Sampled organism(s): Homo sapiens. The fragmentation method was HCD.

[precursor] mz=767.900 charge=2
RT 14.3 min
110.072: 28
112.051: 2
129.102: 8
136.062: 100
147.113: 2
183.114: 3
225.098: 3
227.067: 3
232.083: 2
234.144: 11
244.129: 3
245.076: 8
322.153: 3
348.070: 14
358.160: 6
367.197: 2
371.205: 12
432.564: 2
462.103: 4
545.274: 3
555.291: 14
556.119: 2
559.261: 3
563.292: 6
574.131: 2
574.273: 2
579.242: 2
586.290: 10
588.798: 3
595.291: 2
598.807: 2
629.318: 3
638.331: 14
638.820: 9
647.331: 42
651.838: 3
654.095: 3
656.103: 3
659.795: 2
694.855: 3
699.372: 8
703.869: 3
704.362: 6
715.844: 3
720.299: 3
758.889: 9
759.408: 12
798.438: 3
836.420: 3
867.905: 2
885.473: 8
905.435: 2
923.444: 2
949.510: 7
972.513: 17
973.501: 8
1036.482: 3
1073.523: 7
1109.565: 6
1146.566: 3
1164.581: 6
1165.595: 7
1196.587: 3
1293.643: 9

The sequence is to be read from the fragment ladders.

The precursor m/z of 767.900 at charge 2+ translates to a neutral mass of 1533.785 Da.

y series (read from the C-terminus; start 19.018, water plus a proton):
y1 147.113: +128.095 = K
y2 234.144: +87.031 = S
y3 371.205: +137.061 = H
y5 586.290: +215.085 = possibly N + T, or Q + S (order not shown)
y6 699.372: +113.082 = L/I
y7 798.438: +99.066 = V
y8 885.473: +87.035 = S
y9 972.513: +87.040 = S
y10 1109.565: +137.052 = H
y11 1196.587: +87.022 = S
y12 1293.643: +97.056 = P
MH+ minus the last y ion: 241.15 = possibly L/I + Q (order not shown)

b ladder, read from the N-terminal end, beginning with a proton (1.007):
b ion 563.292: +562.285 = an unread stretch
b ion 836.420: +273.128 = possibly C(+57.02) + L/I, or S + W (order not shown)
b ion 949.510: +113.090 = L/I
b ion 1164.581: +215.071 = possibly N + T, or Q + S (order not shown)
Going from the last b ion to the whole peptide (MH+ minus water): 352.20 = an unread stretch

Combined: <241.15>PSHSSVL<215.071>HSK. These steps give only the mass of each gap. Read L as L or I.

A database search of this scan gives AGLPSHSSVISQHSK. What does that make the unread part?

Gap 241.15 -> AGL (241.143)
Gap 215.071 -> SQ (215.091)
Peptide mass: 1533.790 Da (calculated).

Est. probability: 0.99
Peaks accounted for:
147.11	y1 +K
234.14	y2 +S
371.21	y3 +H
586.29	y5 +SQ
699.37	y6 +I
798.44	y7 +V
885.47	y8 +S
972.51	y9 +S
1109.57	y10 +H
555.29	y10++
1196.59	y11 +S
598.81	y11++
1293.64	y12 +P
647.33	y12++
703.87	y13++ +L
563.29	b6
836.42	b9 +SSV
949.51	b10 +I
1164.58	b12 +SQ
694.86	b14++ +HS
129.10	y1-H2O
638.33	y12-H2O++
638.82	y12-NH3++
545.27	b6-H2O
758.89	p-H2O++
225.10	int SH
110.07	Imm-H